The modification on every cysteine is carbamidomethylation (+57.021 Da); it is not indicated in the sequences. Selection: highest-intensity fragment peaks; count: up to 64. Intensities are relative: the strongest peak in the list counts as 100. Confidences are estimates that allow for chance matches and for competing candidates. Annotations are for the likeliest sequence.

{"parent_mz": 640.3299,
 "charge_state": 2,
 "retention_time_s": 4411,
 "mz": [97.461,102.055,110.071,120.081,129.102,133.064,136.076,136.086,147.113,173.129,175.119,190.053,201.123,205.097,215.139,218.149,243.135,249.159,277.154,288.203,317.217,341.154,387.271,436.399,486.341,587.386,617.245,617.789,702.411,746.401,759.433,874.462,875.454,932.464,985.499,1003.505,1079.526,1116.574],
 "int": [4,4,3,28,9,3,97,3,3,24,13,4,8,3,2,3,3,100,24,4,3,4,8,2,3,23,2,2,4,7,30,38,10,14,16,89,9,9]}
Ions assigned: 175.119 = y1 +R | 288.203 = y2 +L | 387.271 = y3 +V | 486.341 = y4 +V | 587.386 = y5 +T | 702.411 = y6 +D | 759.433 = y7 +G | 874.462 = y8 +D | 1003.505 = y9 +E | 277.154 = b2 +YL | 985.499 = y9-H2O | 249.159 = a2 | 173.129 = int(TV-CO) | 201.123 = int(TV) | 215.139 = int(LE-CO) | 243.135 = int(LE) | 102.055 = imm. E | 136.076 = imm. Y
Peptide matches:
- YLEDGDTVVLR, very high
Calculated mass: 1278.6456 Da
Organism: Chlamydomonas reinhardtii
Precursor neutral mass: 1278.645 Da
Stretches of unproven order: Y1-L2

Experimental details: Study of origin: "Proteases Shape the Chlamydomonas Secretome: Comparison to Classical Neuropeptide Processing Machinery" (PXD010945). Biological source: Chlamydomonas reinhardtii. The sample: material: soluble secretome of mating gametes; extract: SDS-PAGE gel slice, tryptic digest. Cleavage enzyme: trypsin. The instrument was Orbitrap Fusion.